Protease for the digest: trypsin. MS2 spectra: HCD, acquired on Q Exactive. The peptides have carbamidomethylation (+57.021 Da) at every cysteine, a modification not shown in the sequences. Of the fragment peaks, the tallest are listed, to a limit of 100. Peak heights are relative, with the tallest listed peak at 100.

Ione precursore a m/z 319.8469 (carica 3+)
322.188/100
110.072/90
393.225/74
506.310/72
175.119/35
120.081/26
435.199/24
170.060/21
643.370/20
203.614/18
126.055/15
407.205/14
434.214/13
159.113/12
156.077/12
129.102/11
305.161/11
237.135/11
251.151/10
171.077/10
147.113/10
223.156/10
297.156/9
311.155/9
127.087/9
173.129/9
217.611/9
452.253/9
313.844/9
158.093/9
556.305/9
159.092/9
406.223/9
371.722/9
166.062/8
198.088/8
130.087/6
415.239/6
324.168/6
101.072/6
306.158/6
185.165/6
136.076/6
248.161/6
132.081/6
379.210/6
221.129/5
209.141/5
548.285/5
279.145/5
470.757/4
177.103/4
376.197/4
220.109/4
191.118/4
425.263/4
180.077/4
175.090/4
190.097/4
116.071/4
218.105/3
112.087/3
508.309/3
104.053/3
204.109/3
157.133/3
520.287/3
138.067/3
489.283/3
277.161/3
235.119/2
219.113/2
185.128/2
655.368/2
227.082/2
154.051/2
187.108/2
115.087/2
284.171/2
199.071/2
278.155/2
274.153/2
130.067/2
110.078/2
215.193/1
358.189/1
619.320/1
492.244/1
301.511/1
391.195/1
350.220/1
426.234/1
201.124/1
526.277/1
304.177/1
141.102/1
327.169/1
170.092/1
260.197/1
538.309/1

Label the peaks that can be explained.
175.119 y1 +R
322.188 y2 +F
393.225 y3 +A
506.310 y4 +L
643.370 y5 +H
371.722 y6^2 +V
415.239 y7^2 +S
277.161 y7^3
158.093 y1-NH3
304.177 y2-H2O
305.161 y2-NH3
376.197 y3-NH3
489.283 y4-NH3
198.088 b2-H2O
199.071 b2-NH3
297.156 b3-H2O
434.214 b4-H2O
435.199 b4-NH3
217.611 b4-H2O^2
218.105 b4-NH3^2
548.285 b5-NH3
274.153 b5-H2O^2
619.320 b6-NH3
101.072 a1
313.844 precursor-H2O^3
157.133 internal LA-CO
159.113 internal SV-CO
185.128 internal LA
187.108 internal SV
191.118 internal AF-CO
209.141 internal VH-CO
219.113 internal AF
223.156 internal HL-CO
237.135 internal VH
251.151 internal HL
306.158 internal SVH-H2O
324.168 internal SVH
350.220 internal VHL
110.072 imm. H
112.087 imm. R-NH3
120.081 imm. F

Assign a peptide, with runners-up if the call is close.
QSVHLAFR (near certain)